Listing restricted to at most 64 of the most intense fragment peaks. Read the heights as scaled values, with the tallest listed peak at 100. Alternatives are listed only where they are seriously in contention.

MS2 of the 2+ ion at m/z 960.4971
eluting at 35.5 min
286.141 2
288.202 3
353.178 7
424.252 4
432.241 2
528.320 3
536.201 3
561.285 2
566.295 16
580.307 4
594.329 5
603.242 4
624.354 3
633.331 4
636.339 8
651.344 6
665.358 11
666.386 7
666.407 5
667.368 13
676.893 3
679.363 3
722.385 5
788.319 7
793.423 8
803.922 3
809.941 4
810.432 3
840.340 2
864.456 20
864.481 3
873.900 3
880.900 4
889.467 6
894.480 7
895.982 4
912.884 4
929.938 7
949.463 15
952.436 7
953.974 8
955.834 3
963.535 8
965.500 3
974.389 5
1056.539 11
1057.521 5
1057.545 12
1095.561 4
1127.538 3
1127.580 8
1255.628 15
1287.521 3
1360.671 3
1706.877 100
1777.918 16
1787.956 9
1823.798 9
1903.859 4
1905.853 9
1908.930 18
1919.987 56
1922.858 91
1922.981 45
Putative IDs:
- AAAPPSAVGAAPPMVAEGDLK (fairly high, 90%)
Modifications: none | Chemical formula: C84H138N22O27S | Theoretical neutral mass: 1918.9822 Da | Precursor error: -1.4 ppm | Share of listed intensity explained: 43% | Bond coverage: 9 of 20 | Source protein: ABC transporter ATP-binding protein (CCNA_01985, A0A0H3CAU5) | Protein positions: 182-202 | Taxon: Caulobacter vibrioides | Observed mass: 1918.980 Da | Order taken from the database: P4-A7, P12-A16, G18-K21
Peak annotations:
y_4 432.24
y_5 +E 561.29
y_10 1056.54
y_11 +A 1127.58
y_13 +GA 1255.63
y_18 1706.88
y_19 +A 1777.92
y_19^2 889.47
b_7 566.30
b_8 +V 665.36
b_9 +G 722.39
b_10 +A 793.42
b_11 +A 864.46
precursor 1919.99
internal GDL 286.14
y_10+i 1057.55

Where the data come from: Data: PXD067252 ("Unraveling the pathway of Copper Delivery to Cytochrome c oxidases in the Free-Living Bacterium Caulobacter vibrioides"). Sample: Caulobacter vibrioides NA1000. Sample details: strain: NA1000; material: whole cells. Protease used: trypsin. The mass spectrometer was timsTOF Pro.